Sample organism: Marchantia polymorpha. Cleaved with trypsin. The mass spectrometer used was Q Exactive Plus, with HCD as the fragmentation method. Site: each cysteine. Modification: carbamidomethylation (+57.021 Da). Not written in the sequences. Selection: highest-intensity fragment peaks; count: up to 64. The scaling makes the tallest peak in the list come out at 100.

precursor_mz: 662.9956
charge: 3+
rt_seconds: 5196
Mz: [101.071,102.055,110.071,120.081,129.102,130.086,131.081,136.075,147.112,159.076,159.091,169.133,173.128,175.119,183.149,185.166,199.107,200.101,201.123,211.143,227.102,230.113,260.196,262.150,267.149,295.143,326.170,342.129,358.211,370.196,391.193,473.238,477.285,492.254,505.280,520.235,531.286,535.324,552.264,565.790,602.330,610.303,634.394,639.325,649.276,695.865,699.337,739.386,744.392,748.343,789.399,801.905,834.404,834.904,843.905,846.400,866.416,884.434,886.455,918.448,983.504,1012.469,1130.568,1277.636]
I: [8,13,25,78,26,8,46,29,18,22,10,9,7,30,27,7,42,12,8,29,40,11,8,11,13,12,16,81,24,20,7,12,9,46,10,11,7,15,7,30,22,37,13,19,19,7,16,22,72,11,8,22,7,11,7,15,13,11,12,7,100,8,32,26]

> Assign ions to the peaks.
175.119 [y1], 531.286 [y4], 602.330 [y5], 739.386 [y6], 370.196 [y6++], 886.455 [y7], 983.504 [y8], 492.254 [y8++], 1130.568 [y9], 565.790 [y9++], 1277.636 [y10], 639.325 [y10++], 695.865 [y11++], 744.392 [y12++], 801.905 [y13++], 866.416 [y14++], 610.303 [y15+++], 159.076 [b2], 131.081 [a2], 183.149 [internal PI-CO], 199.107 [internal PE-CO], 211.143 [internal PI], 227.102 [internal PE], 267.149 [internal FF-CO], 295.143 [internal FF], 326.170 [internal DPI], 342.129 [internal PED], 358.211 [internal PIF], 473.238 [internal DPIF], 505.280 [internal PIFF], 552.264 [internal PEDPI], 699.337 [internal PEDPIF], 102.055 [immonium E], 110.071 [immonium H], 120.081 [immonium F]

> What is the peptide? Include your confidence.
1. SAPEDPIFFPFHANLER [99%]
Another precursor seems to contribute: EGYLNKEDLIAHVDSVLVEEESR, 4+, precursor 661.83. Ions: 262.150 [y2], 391.193 [y3], 520.235 [y4], 649.276 [y5], 748.343 [y6]